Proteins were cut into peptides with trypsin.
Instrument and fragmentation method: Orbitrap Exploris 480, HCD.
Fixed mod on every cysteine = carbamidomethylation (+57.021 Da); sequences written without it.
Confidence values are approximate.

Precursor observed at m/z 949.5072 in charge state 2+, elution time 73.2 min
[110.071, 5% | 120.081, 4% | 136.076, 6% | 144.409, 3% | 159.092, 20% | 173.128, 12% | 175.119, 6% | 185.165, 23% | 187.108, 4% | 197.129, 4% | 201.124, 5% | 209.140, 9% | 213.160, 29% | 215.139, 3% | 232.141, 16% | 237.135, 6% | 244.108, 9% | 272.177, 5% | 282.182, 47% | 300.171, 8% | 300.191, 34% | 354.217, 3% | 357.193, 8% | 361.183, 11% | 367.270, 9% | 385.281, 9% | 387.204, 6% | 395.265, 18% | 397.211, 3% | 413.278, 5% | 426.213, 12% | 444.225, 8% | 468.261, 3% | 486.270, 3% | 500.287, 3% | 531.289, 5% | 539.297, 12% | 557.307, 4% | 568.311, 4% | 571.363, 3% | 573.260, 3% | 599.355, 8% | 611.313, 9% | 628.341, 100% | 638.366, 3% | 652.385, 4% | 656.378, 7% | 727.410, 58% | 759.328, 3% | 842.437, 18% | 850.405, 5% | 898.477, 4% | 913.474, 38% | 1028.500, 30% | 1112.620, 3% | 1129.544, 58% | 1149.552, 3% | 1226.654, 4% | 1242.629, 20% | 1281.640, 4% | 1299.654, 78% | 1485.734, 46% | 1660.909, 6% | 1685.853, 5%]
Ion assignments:
175.119 → y1
232.141 → y2
361.183 → y3
531.289 → y5
628.341 → y6
727.410 → y7
842.437 → y8
913.474 → y9
1028.500 → y10
1129.544 → y11
1242.629 → y12
1299.654 → y13
1485.734 → y14
1685.853 → y16
213.160 → b2
300.191 → b3
413.278 → b4
599.355 → b5
656.378 → b6
611.313 → y6-NH3
1281.640 → y13-H2O
282.182 → b3-H2O
395.265 → b4-H2O
638.366 → b6-H2O
185.165 → a2
385.281 → a4
571.363 → a5
173.128 → int. SI-CO
187.108 → int. VS
197.129 → int. VP
201.124 → int. SI
215.139 → int. LT
244.108 → int. WG
272.177 → int. IW-CO
300.171 → int. IW
357.193 → int. IWG
387.204 → int. SIW
397.211 → int. PGIE
444.225 → int. SIWG
486.270 → int. VSIW
159.092 → immonium W
Best hit: LVSIWGLTDADVPGIEGR, 99%
Error: +2.8 ppm
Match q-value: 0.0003